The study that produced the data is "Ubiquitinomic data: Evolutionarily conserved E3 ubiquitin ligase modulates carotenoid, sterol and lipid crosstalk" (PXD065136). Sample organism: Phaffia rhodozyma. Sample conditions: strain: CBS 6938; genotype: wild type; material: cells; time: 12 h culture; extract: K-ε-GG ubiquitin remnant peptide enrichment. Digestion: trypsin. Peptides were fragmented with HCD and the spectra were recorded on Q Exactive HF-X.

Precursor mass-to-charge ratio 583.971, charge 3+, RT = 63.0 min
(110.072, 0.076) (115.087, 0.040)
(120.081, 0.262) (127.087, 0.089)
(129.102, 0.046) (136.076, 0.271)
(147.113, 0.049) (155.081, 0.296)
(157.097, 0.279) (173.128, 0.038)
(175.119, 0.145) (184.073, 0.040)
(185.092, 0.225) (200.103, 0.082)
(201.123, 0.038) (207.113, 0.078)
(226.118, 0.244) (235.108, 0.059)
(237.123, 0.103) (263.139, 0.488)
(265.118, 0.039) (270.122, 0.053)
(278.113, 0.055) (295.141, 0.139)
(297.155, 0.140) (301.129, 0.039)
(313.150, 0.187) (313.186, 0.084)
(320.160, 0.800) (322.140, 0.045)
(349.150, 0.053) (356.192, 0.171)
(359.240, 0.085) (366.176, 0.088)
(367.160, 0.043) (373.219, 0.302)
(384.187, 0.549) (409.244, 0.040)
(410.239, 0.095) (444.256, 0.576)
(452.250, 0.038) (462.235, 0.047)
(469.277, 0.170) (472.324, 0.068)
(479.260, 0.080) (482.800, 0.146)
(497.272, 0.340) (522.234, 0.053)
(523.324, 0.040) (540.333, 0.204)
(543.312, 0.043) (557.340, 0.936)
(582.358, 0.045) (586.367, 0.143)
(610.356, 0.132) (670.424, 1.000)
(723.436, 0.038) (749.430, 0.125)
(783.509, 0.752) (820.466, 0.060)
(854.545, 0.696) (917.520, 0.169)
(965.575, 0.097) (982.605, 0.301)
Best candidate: FSSK[GG]DGPPAYNIALR 0.90
PTMs: a diglycine remnant of ubiquitin on K4
Share of listed intensity explained: 12%
Protein match: Golgi-associated protein/Nedd4 WW domain-binding protein (A0A0F7SST6)
Protein positions: 262-276
Taxon: Phaffia rhodozyma
Observed mass: 1748.891 Da
Residues whose order the peaks leave open: F1-S2, K4-P7, A13-L14
Assigned peaks:
(110.072, 0.076)[?] (115.087, 0.040)[?]
(120.081, 0.262)[F immonium] (127.087, 0.089)[?]
(129.102, 0.046)[?] (136.076, 0.271)[Y immonium]
(147.113, 0.049)[?] (155.081, 0.296)[?]
(157.097, 0.279)[?] (173.128, 0.038)[?]
(175.119, 0.145)[y1] (184.073, 0.040)[?]
(185.092, 0.225)[?] (200.103, 0.082)[?]
(201.123, 0.038)[?] (207.113, 0.078)[a2]
(226.118, 0.244)[?] (235.108, 0.059)[b2]
(237.123, 0.103)[?] (263.139, 0.488)[?]
(265.118, 0.039)[?] (270.122, 0.053)[?]
(278.113, 0.055)[?] (295.141, 0.139)[?]
(297.155, 0.140)[?] (301.129, 0.039)[?]
(313.150, 0.187)[?] (313.186, 0.084)[?]
(320.160, 0.800)[?] (322.140, 0.045)[b3]
(349.150, 0.053)[?] (356.192, 0.171)[?]
(359.240, 0.085)[y3] (366.176, 0.088)[?]
(367.160, 0.043)[?] (373.219, 0.302)[?]
(384.187, 0.549)[?] (409.244, 0.040)[?]
(410.239, 0.095)[?] (444.256, 0.576)[?]
(452.250, 0.038)[?] (462.235, 0.047)[?]
(469.277, 0.170)[?] (472.324, 0.068)[y4]
(479.260, 0.080)[?] (482.800, 0.146)[?]
(497.272, 0.340)[?] (522.234, 0.053)[?]
(523.324, 0.040)[?] (540.333, 0.204)[?]
(543.312, 0.043)[?] (557.340, 0.936)[?]
(582.358, 0.045)[?] (586.367, 0.143)[y5]
(610.356, 0.132)[?] (670.424, 1.000)[?]
(723.436, 0.038)[?] (749.430, 0.125)[y6]
(783.509, 0.752)[?] (820.466, 0.060)[y7]
(854.545, 0.696)[?] (917.520, 0.169)[y8]
(965.575, 0.097)[?] (982.605, 0.301)[?]